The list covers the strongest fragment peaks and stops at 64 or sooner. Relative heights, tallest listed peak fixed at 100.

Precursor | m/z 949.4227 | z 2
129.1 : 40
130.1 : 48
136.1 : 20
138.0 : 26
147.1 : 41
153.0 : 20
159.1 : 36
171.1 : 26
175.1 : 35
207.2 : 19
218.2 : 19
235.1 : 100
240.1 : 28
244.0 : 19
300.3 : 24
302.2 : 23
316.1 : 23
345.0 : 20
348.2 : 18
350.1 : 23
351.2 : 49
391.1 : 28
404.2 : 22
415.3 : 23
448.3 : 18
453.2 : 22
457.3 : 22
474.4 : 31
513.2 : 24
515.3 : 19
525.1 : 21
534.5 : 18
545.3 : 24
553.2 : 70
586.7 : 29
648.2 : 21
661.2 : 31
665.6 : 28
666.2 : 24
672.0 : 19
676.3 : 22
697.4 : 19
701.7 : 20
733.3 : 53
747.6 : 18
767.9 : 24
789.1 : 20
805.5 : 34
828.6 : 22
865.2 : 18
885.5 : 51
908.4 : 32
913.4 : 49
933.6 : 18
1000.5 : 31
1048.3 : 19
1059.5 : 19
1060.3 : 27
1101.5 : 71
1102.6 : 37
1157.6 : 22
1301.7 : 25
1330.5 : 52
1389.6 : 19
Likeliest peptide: M[Oxidation]SSSTSSLTSSSSVSDGFK
Assignment confidence: confident, 99%
Not ruled out: none found
Mods: oxidation on M1 | Elemental formula: C75H124N20O35S | Monoisotopic mass: 1896.8259 Da | Share of listed intensity explained: 37% | Neutral mass: 1896.831 Da | Residues the ladder does not order: M1-S2, S4-S6, S7-L8, S11-V14, S15-D16, G17-F18
Matched peaks:
m/z 129.1: y1-H2O+
m/z 130.1: y1-NH3+
m/z 147.1: y1+
m/z 207.2: a2+
m/z 235.1: b2+
m/z 351.2: y3+
m/z 391.1: b4-H2O+
m/z 448.3: y4-H2O+ or y9-H2O++
m/z 457.3: y9++
m/z 553.2: y5+
m/z 666.2: b7-H2O+
m/z 789.1: y16++
m/z 913.4: y9+
m/z 1000.5: y10+
m/z 1101.5: y11+
m/z 1102.6: y11+ isotope
m/z 1301.7: y13+

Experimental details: organism=Mus musculus. The sample: material: endothelial cells. Spectrometer: Orbitrap Fusion Lumos. Fragments were measured at unit resolution, so match them within 0.5 m/z.